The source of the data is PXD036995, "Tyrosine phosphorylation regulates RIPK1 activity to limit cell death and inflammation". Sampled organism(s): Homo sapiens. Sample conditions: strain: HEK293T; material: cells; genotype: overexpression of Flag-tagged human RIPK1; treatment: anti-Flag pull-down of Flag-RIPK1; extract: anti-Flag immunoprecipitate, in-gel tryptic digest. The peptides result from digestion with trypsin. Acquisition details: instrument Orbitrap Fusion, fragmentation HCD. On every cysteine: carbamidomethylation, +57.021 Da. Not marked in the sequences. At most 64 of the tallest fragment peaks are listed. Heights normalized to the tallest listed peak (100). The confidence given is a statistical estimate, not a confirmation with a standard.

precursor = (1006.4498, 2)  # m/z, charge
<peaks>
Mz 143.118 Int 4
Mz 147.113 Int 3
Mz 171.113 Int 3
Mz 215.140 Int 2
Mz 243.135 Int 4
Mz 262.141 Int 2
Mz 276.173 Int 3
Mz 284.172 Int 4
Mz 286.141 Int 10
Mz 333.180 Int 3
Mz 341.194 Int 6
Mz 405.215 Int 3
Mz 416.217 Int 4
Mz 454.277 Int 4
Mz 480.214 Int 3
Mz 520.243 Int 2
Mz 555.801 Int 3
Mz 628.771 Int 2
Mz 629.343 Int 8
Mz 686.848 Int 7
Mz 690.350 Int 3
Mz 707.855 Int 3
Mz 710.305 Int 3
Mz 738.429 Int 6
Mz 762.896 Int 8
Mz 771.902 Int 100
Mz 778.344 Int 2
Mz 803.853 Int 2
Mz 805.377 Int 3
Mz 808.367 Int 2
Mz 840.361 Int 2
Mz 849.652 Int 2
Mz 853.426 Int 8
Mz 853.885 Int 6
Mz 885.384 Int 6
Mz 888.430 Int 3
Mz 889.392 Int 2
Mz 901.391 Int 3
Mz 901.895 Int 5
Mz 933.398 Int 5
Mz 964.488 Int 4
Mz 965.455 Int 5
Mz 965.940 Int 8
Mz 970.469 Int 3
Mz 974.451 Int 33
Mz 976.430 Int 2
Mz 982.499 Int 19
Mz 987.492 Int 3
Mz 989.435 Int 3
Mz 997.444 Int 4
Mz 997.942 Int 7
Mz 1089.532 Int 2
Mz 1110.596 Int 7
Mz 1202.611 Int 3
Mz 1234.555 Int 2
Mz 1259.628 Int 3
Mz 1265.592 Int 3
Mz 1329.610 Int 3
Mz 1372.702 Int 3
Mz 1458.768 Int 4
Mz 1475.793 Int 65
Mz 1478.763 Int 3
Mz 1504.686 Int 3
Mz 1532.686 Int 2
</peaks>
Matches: no peptide assigned